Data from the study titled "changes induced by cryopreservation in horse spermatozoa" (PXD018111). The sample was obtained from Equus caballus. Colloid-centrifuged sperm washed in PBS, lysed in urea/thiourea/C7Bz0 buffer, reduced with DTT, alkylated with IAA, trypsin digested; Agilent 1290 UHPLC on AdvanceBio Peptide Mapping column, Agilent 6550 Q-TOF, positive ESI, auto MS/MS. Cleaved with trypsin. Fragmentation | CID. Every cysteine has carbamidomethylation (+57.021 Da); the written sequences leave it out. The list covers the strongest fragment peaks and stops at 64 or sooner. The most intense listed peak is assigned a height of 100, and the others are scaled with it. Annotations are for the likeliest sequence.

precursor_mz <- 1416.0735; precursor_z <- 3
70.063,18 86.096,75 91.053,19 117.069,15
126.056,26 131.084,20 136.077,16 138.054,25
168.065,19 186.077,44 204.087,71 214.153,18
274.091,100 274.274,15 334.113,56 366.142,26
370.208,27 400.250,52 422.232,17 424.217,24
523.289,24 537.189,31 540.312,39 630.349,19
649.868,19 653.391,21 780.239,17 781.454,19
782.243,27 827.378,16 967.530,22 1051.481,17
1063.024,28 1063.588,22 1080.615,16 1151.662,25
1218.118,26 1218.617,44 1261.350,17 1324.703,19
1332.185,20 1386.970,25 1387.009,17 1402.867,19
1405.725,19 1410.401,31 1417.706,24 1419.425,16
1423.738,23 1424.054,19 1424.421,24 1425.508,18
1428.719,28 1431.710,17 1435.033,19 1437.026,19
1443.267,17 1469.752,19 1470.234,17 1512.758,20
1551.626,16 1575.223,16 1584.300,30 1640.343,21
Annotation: 70.063 imm P, 86.096 imm L/I, 136.077 imm Y, 214.153 a2, 370.208 b3, 424.217 b4-NH3, 523.289 b5-NH3, 540.312 b5, 630.349 y6, 649.868 y12++, 653.391 b6, 781.454 b7, 967.530 b8, 1063.588 b9-NH3, 1080.615 b9, 1151.662 b10, 1218.118 y22++, 1218.617 y22++ isotope, 1410.401 precursor-NH3+++, 1512.758 y27++, 1640.343 y30++
Leading candidate: QLQAVLQWIAASQFNIPTLYFLGDDDGQLEKLPEVSAK - 90%
Mods: none; Elemental formula: C195H301N47O59; Intensity explained: 33%; Cleavages seen: 11 of 37; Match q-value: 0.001; Source protein: A-kinase anchoring protein 4 (AKAP4, F6Y5Z4); Organism: Equus caballus; Precursor neutral mass: 4245.199 Da; Residues the ladder does not order: Q1-Q3, A4-V5, S12-I16, P17-D26, G27-L32, P33-K38